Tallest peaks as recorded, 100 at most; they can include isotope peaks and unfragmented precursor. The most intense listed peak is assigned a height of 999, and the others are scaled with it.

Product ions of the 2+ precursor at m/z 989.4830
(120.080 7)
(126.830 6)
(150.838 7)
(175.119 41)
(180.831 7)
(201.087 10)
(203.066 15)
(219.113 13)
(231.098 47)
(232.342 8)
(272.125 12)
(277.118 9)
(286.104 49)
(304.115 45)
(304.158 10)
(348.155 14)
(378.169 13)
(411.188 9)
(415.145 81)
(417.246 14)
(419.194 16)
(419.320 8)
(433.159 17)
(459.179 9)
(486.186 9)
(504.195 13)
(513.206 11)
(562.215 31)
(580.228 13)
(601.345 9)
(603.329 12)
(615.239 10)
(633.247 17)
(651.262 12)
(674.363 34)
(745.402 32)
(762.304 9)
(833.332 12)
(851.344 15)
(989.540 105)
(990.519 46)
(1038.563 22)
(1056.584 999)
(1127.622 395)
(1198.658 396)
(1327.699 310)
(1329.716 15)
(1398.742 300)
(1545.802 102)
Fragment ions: y1 at 175.119 | y2 at 304.158 | y3 at 417.246 | y4 at 603.329 | y5 at 674.363 | y6 at 745.402 | y9 at 1056.584 | y10 at 1127.622 | y11 at 1198.658 | y12 at 1327.699 | y13 at 1398.742 | y14 at 1545.802 | b2 at 203.066 | b3 at 304.115 | b4 at 433.159 | b5 at 580.228 | b6 at 651.262 | b8 at 851.344 | y9-H2O at 1038.563 | b3-H2O at 286.104 | b4-H2O at 415.145 | b5-H2O at 562.215 | b6-H2O at 633.247 | b8-H2O at 833.332 | int(AE) at 201.087 | int(FA) at 219.113 | int(TE) at 231.098 | int(AEA) at 272.125 | int(EF) at 277.118 | int(EFA) at 348.155 | int(TEF) at 378.169 | int(FAEA) at 419.194 | imm. F at 120.080
Ranking: {"SDTEFAEAAPTLAAWLER": "very strong, 99%"}
Chemical formula: C88H132N22O30 | Error: +1.8 ppm | Bond coverage: 14 of 17 | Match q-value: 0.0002 | Protein match: Ecto-NOX disulfide-thiol exchanger 2-like (LOC113500355, A0A7E5W8F7) | Observed mass: 1976.951 Da

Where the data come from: The study covers Spodoptera frugiperda and Trichoplusia ni. Experimental condition: strain: High Five; material: cells; extract: tryptic peptides, high pH reversed-phase prefractionated; method: MaxQuant Andromeda peak list, HCD FTMS. Proteolysis: trypsin. The peak lists were processed by MaxQuant, which moves fragments of known charge to their 1+ m/z.